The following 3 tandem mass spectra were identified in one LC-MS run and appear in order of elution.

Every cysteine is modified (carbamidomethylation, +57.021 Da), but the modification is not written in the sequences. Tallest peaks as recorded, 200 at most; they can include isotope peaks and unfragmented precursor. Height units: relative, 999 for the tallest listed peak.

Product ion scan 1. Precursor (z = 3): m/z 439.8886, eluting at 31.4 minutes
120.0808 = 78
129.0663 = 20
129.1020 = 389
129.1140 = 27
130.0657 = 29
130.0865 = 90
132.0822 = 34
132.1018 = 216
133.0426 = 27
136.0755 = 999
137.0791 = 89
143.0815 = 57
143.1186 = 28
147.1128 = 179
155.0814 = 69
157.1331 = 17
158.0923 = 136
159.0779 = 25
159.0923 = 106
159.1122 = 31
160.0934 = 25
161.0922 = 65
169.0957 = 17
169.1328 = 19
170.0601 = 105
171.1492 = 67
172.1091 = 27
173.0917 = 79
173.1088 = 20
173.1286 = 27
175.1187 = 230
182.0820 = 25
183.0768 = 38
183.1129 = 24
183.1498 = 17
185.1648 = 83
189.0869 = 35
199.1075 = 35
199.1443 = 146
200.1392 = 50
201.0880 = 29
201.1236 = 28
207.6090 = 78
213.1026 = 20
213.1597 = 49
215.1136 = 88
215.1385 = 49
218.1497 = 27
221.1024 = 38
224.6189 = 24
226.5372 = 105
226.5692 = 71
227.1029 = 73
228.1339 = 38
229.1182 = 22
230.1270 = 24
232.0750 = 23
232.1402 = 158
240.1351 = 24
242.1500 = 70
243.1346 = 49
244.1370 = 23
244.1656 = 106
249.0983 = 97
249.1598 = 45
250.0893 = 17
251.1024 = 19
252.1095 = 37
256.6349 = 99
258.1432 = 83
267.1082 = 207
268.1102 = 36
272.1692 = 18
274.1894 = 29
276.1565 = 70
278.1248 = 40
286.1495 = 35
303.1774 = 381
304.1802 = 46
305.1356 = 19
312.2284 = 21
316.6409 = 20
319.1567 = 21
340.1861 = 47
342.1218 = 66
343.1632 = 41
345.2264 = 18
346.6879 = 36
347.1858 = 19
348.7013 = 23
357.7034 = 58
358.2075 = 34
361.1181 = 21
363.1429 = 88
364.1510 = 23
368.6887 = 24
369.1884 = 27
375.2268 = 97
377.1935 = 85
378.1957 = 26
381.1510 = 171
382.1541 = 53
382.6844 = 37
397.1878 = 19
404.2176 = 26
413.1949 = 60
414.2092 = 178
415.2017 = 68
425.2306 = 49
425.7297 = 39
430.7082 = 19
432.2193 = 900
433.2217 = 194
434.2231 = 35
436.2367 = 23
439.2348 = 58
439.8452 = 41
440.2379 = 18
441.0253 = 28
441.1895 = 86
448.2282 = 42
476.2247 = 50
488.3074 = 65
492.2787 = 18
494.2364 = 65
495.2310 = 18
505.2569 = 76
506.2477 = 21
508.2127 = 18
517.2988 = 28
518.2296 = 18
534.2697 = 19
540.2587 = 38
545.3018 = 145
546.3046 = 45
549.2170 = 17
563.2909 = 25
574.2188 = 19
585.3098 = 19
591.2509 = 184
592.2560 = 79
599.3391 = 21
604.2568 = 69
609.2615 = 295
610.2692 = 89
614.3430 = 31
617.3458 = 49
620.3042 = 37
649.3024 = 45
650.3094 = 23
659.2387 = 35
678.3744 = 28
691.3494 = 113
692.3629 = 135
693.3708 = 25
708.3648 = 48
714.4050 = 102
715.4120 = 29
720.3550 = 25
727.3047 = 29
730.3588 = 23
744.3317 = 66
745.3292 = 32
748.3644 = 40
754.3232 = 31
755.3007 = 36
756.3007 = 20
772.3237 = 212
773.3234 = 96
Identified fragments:
- 147.1128: y1 +K
- 276.1565: y2 +E
- 375.2268: y3 +V
- 488.3074: y4 +I
- 617.3458: y5 +E
- 714.4050: y6 +P
- 357.7034: y6++
- 342.1218: b3 +M[+15.9949]GH
- 221.1024: b4++ +V
- 604.2568: b5 +Y
- 129.1020: y1-H2O
- 130.0865: y1-NH3
- 258.1432: y2-H2O
- 130.0657: y2-NH3++
- 599.3391: y5-H2O
- 348.7013: y6-H2O++
- 278.1248: b3-CH4SO
- 377.1935: b4-CH4SO
- 540.2587: b5-CH4SO
- 340.1861: internal-PEI
- 136.0755: immonium Y
- 137.0791: immonium Y 13C
- 358.2075: y6++ 13C
- 378.1957: b4-CH4SO 13C
- 715.4120: y6 13C
Interpretation: M[+15.9949]GHVYPEIVEK (prob. 99%)
Modified residues: oxidation on M1
Taxon: Fervidobacterium pennivorans
Likely interfering peptide: EHNIDYIEAGR (3+), giving y1 175.1187, y2 232.1402, b2 267.1082, y3 303.1774, b3 381.1510, y4 432.2193, b4 494.2364, y5 545.3018, b5 609.2615, y6 708.3648, b6 772.3237

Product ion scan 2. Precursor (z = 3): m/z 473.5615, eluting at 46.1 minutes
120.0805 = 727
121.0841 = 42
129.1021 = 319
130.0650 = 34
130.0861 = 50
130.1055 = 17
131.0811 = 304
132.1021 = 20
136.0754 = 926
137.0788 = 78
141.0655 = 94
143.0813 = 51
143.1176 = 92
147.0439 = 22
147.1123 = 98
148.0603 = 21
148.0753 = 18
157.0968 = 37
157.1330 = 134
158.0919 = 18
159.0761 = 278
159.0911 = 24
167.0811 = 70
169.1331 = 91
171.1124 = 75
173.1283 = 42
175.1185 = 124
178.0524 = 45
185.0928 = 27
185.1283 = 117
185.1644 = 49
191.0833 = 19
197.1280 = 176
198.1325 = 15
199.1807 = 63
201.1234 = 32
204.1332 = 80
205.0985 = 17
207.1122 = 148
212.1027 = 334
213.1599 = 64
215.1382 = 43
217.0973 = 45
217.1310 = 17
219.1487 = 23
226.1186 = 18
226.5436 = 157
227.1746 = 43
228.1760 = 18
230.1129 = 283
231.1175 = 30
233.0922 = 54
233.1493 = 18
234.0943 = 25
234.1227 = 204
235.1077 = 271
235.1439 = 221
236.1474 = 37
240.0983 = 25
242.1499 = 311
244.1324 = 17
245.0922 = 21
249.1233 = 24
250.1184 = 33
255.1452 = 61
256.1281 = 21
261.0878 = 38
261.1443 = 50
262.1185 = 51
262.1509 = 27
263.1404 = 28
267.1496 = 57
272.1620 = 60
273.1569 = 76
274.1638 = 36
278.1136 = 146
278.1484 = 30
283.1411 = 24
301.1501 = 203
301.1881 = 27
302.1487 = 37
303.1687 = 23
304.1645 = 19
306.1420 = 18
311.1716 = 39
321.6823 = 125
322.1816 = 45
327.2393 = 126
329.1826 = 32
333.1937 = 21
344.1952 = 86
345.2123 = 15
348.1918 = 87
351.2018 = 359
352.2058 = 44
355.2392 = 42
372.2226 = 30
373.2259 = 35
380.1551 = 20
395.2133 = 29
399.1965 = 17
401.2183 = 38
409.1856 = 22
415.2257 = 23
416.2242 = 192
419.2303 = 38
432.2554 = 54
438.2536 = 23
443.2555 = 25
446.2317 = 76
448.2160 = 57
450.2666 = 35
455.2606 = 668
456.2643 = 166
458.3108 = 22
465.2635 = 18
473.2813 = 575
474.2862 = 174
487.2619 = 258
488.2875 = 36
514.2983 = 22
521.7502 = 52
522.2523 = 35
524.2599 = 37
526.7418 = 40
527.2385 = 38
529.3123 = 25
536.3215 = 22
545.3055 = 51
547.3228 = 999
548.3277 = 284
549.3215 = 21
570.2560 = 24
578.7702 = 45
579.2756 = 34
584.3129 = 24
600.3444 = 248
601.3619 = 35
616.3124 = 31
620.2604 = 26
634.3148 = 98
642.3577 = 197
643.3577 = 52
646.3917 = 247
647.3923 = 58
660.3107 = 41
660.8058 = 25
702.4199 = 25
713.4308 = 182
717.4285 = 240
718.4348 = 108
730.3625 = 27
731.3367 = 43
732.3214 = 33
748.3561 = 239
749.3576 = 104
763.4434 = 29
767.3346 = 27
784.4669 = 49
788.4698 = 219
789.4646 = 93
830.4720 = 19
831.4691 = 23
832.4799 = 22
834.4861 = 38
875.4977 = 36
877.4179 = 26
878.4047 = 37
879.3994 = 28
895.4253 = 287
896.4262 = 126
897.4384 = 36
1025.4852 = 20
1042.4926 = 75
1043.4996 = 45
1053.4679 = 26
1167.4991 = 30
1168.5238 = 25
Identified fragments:
- 147.1123: y1 +K
- 432.2554: y3 +RE
- 634.3148: y5 +SD
- 748.3561: y6 +N
- 895.4253: y7 +F
- 448.2160: y7++
- 1042.4926: y8 +F
- 521.7502: y8++
- 578.7702: y9++ +N
- 263.1404: b2 +VY
- 129.1021: y1-H2O
- 130.0861: y1-NH3
- 415.2257: y3-NH3
- 731.3367: y6-NH3
- 877.4179: y7-H2O
- 878.4047: y7-NH3
- 570.2560: y9-NH3++
- 235.1439: a2
- 409.1856: internal-NFF
- 120.0805: immonium F
- 136.0754: immonium Y
- 121.0841: immonium F 13C
- 130.1055: y1-H2O 13C
- 137.0788: immonium Y 13C
- 236.1474: a2 13C
- 522.2523: y8++ 13C
- 579.2756: y9++ 13C
- 749.3576: y6 13C
- 896.4262: y7 13C
- 1043.4996: y8 13C
Interpretation: VYNFFNSDREK (prob. 99%)
Modified residues: none
Taxon: Fervidobacterium pennivorans
Likely interfering peptide: ASAAVPVFGK (2+), giving b2 159.0761, y2 204.1332, b3 230.1129, b4 301.1501, y3 351.2018, y4 450.2666, y5 547.3228, y6 646.3917, y7 717.4285, y8 788.4698, y9 875.4977

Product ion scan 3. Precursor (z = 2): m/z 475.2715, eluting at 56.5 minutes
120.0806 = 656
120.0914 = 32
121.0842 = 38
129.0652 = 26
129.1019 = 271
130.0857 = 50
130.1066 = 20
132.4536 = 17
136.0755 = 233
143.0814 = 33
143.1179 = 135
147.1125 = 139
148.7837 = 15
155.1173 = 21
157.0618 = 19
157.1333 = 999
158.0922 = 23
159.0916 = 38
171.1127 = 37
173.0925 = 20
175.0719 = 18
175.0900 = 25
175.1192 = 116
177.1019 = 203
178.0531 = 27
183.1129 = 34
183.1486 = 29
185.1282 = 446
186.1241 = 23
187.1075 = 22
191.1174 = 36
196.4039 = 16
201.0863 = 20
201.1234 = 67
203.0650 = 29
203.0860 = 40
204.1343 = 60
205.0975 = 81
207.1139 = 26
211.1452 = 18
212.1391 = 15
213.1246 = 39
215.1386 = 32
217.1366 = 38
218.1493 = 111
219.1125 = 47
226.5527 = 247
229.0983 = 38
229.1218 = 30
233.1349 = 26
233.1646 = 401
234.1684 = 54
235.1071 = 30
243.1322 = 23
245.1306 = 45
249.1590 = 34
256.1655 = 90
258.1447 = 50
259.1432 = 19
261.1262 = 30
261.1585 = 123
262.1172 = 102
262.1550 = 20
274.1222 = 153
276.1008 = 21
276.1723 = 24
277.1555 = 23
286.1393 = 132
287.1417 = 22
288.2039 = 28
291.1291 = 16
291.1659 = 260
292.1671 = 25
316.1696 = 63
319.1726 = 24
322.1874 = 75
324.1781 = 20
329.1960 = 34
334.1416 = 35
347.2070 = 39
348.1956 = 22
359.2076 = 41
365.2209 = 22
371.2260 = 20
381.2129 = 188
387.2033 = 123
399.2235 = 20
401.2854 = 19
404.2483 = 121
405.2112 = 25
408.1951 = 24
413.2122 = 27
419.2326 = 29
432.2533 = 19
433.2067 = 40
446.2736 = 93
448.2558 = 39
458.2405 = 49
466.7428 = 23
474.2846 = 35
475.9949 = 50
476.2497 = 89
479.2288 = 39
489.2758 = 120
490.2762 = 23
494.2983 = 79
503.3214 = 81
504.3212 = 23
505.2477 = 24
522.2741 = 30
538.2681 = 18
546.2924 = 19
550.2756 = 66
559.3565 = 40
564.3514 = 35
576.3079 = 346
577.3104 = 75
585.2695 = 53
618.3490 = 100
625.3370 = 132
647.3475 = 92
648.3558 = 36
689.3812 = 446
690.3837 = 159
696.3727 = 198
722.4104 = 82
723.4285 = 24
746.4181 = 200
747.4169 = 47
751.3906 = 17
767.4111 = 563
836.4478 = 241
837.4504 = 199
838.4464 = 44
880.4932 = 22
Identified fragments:
- 147.1125: y1 +K
- 204.1343: y2 +G
- 291.1659: y3 +S
- 404.2483: y4 +I
- 503.3214: y5 +V
- 618.3490: y6 +D
- 689.3812: y7 +A
- 836.4478: y8 +F
- 261.1585: b2 +IF
- 546.2924: b5 +ADV
- 746.4181: b7 +IS
- 129.1019: y1-H2O
- 130.0857: y1-NH3
- 186.1241: y2-H2O
- 187.1075: y2-NH3
- 233.1646: a2
- 258.1447: internal-ISG
- 286.1393: internal-ADV
- 334.1416: internal-FAD
- 399.2235: internal-ADVI
- 433.2067: internal-FADV
- 120.0806: immonium F
- 121.0842: immonium F 13C
- 130.1066: y1-H2O 13C
- 234.1684: a2 13C
- 287.1417: internal-ADV 13C
- 292.1671: y3 13C
- 504.3212: y5 13C
- 690.3837: y7 13C
- 747.4169: b7 13C
- 837.4504: y8 13C
- 838.4464: y8 13C2
Interpretation: IFADVISGK (prob. 99%)
Modified residues: none
Taxon: Fervidobacterium pennivorans

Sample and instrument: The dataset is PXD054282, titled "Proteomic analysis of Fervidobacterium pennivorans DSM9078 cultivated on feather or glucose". Species of origin: Fervidobacterium pennivorans DSM 9078. Proteins were extracted by bead-beating, briefly run into SDS-PAGE as a single band, alkylated and digested with trypsin. Peptides were analysed on an Orbitrap Exploris 480 in data-dependent mode and quantified by spectral counting. Recorded for this sample: strain: DSM 9078; genome: CP003260. Enzyme: trypsin. Mass spectrometer: Orbitrap Exploris 480.